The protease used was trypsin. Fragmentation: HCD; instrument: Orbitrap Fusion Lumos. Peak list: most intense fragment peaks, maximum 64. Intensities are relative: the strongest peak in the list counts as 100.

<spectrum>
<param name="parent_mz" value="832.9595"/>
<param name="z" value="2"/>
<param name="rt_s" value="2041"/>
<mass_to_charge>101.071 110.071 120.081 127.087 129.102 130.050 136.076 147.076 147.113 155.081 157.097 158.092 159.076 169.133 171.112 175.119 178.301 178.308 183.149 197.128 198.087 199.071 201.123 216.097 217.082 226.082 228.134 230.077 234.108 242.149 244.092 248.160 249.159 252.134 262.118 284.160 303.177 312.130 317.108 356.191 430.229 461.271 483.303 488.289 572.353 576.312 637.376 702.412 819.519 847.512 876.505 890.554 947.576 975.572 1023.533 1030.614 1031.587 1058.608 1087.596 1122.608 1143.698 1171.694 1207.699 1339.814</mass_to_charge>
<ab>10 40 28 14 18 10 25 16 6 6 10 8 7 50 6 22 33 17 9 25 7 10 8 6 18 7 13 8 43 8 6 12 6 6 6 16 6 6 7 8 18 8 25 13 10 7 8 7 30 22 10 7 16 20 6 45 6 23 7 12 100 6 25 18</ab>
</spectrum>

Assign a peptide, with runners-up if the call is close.
VGAVRPGPIQM[Oxidation]IPVSQ
Reliability: near certain, 99%

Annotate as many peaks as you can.
101.07 imm(Q) | 129.10 a(2) | 130.05 y(1)-NH3 | 147.08 y(1) | 157.10 b(2) | 216.10 y(2)-H2O | 217.08 y(2)-NH3 | 228.13 b(3) | 234.11 y(2) | 252.13 internal-PGP | 284.16 internal-PVS | 430.23 y(4) | 483.30 b(5) | 488.29 b(10)(2+) | 637.38 b(7) | 819.52 a(9) | 847.51 b(9) | 947.58 a(10) | 975.57 b(10) | 1058.61 b(11)-CH4SO | 1122.61 b(11) | 1171.69 b(12)-CH4SO